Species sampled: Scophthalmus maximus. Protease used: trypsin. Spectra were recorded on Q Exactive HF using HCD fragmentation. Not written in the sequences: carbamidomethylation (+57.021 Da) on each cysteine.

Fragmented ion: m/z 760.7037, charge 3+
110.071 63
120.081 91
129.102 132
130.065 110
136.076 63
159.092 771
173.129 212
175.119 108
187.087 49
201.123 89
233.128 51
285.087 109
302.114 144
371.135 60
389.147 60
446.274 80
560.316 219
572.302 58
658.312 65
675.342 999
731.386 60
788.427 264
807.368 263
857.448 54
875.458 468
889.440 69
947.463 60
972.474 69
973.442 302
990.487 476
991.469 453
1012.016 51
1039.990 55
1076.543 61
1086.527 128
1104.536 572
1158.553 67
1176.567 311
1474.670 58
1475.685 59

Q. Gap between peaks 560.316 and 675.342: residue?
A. They sit 115.026 apart, and that matches asparagine (N) with deamidation (residue mass 115.027).

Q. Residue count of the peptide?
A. The peptide has 19 residues.

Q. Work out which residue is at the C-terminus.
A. Arginine (R).

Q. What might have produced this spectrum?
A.
1. KFWETDPSIWDSIN[Deamidated]NTGLR	95%

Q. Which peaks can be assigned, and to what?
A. y6 at 675.342, imm(W) at 159.092, b9 at 1104.536, y9 at 990.487, y8 at 875.458, y10 at 1176.567, b8-H2O at 973.442, y7 at 788.427, b6 at 807.368, y5 at 560.316, int(SI-CO) at 173.129, int(WD) at 302.114, b9-H2O at 1086.527, y1 at 175.119, imm(F) at 120.081, int(SI) at 201.123, y4 at 446.274, y9-H2O at 972.474, y10-H2O at 1158.553, y6-NH3 at 658.312, a9 at 1076.543, int(WDS-H2O) at 371.135, int(WDS) at 389.147, b12-H2O isotope at 1475.685, b12-H2O at 1474.670, y8-H2O at 857.448

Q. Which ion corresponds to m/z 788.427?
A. Peak m/z 788.427 -> y7: the last 7 residues (INNTGLR), charge 1+.

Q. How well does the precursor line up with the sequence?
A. Calculated m/z 760.7026 implies an error of +1.5 ppm.

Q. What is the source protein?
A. Putative homeobox and leucine zipper protein Homez (SMAX5B_005998, A0A2U9BLJ1), residues 109 to 127 (other genes whose proteins hold it: 2).